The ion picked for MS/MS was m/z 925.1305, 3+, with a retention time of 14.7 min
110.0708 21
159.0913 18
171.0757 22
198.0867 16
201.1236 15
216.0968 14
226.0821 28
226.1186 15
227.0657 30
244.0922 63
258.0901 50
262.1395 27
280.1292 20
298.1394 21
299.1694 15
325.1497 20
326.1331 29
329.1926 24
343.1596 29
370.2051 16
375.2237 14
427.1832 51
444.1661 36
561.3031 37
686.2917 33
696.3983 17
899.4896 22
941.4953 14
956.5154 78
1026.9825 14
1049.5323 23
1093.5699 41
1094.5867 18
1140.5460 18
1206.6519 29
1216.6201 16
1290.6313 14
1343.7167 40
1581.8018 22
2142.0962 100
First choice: QDVTSTPC[Carbamidomethyl]WIEIHLHGPLQWLDK (confidence 99%)
Molecular formula: C126H189N33O36S | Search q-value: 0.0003 | Precursor neutral mass: 2772.370 Da | Residues the ladder does not order: Q1-D2, T4-T6, P7-I12, P17-Q19, D22-K23
Peak annotations: imm H (110.0708), imm W (159.0913), internal VT (201.1236), a2 (216.0968), b2-H2O (226.0821), b2-NH3 (227.0657), b2 (244.0922), internal PC[Carbamidomethyl] (258.0901), y2 (262.1395), b3-H2O (325.1497), b3-NH3 (326.1331), b3 (343.1596), y3 (375.2237), b4-NH3 (427.1832), internal PC[Carbamidomethyl]W (444.1661), y4 (561.3031), internal PC[Carbamidomethyl]WIE (686.2917), y7 (899.4896), y8 (956.5154), y9 (1093.5699), y10 (1206.6519), y11 (1343.7167), y17 (2142.0962)

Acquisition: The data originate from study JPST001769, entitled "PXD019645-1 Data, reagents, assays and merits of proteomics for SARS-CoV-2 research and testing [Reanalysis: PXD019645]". The data also served to build spectral libraries for DIA and PRM assays of SARS-CoV-2 proteins. The proteins were cleaved with trypsin. For these measurements the instrument was Orbitrap Fusion Lumos.